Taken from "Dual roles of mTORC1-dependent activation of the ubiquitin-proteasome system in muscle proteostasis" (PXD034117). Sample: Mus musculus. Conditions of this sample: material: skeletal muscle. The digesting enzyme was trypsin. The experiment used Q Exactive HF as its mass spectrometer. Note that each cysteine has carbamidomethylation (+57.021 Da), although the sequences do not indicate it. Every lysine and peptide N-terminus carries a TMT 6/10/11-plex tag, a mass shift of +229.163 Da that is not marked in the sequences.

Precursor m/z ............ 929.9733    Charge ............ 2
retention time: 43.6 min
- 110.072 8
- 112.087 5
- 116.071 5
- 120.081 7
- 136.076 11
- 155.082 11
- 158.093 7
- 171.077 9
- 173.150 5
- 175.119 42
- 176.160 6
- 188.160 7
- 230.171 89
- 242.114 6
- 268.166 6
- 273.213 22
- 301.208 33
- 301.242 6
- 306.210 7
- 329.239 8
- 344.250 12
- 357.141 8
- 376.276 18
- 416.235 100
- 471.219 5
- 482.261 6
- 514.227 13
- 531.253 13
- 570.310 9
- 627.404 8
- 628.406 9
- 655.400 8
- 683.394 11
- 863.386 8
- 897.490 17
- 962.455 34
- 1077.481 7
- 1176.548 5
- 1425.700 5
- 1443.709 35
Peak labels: y1 = 175.119; y5 = 531.253; y9 = 863.386; y10 = 962.455; y11 = 1077.481; y12 = 1176.548; y15 = 1443.709; b1 = 301.208; b2 = 416.235; b4 = 570.310; b5 = 683.394; b7 = 897.490; y1-17 = 158.093; y5-17 = 514.227; y15-18 = 1425.700; a1 = 273.213; a5 = 655.400; internal-PG = 155.082; internal-SPG = 242.114; internal-PGL = 268.166; internal-PGSD = 357.141; internal-PGLVD = 482.261; immonium R-17 = 112.087; cleaved tag = 230.171
First choice: ADPGLVDVGTSSPGSDR, almost certain
Modifications: only the fixed ones | Calculated monoisotopic mass: 1857.9271 Da | Mass error: +2.6 ppm | Bonds covered: 9 of 16 | Measured neutral mass: 1857.932 Da | Order taken from the database: P3-G4, G9-S12, P13-D16